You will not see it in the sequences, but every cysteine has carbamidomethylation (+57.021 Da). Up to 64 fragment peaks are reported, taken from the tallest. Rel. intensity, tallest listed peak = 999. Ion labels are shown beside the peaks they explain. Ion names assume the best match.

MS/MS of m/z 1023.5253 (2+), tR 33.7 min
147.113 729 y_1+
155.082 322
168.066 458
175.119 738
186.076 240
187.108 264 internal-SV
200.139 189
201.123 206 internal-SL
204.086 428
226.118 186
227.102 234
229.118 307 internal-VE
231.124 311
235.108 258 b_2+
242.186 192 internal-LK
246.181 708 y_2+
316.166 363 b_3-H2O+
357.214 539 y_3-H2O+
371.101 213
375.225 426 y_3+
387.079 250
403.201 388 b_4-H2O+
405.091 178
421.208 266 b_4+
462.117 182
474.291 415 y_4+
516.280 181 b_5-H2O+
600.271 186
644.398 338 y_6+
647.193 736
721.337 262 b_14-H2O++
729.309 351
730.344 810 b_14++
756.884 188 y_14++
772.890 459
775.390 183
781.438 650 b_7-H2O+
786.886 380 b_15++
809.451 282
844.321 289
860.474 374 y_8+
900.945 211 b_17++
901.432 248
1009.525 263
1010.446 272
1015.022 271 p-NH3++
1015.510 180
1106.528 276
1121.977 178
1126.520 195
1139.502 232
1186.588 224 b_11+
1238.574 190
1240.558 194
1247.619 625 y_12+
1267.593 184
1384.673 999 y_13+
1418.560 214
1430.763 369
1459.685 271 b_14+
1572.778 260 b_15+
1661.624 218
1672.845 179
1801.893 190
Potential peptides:
#1 FSVSLKHGNTDSEGIVEVK	secure
Formula: C89H144N24O31
Explained intensity: 53%
Backbone bonds with an ion: 12 of 18
From protein: Complement factor I (CFI, P05156)
Protein's organism: Homo sapiens

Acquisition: The sample analysed here came from Homo sapiens. Conditions of this sample: strain: primary adipose-derived stem cells; medium: StemPro E8 serum- and albumin-free medium; time: 24 h preconditioning; method: nanoUPLC C18 reversed phase, Q Exactive Plus, positive mode, label-free. enzyme=trypsin. MS2 fragmentation method: HCD.